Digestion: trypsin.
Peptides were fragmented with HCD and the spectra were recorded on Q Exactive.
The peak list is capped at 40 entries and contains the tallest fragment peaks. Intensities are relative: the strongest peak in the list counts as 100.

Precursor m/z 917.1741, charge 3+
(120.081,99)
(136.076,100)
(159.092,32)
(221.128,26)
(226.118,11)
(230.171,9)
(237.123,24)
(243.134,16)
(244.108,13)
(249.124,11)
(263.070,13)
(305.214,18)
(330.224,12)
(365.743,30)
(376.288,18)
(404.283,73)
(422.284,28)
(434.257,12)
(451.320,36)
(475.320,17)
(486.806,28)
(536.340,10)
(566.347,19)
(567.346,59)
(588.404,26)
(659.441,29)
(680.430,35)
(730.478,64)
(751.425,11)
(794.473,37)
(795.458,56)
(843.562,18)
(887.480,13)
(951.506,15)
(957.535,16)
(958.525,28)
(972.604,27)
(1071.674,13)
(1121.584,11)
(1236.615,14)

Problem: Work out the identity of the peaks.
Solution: y1 = 451.320 | y2 = 566.347 | y4 = 751.425 | y6 = 951.506 | b1 = 404.283 | b2 = 475.320 | b3 = 588.404 | b4 = 659.441 | b5 = 730.478 | b6 = 843.562 | b7 = 972.604 | b8 = 1071.674 | a1 = 376.288 | cleaved tag = 305.214

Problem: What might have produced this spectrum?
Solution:
  (tmtpro)-VAIAALEVLEEENLAENADK(tmtpro) (0.99)

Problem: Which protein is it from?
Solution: Ornithine aminotransferase, mitochondrial (OAT, P04181), residues 332 to 351.

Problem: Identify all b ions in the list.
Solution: b1, b2, b3, b4, b5, b6, b7 and b8.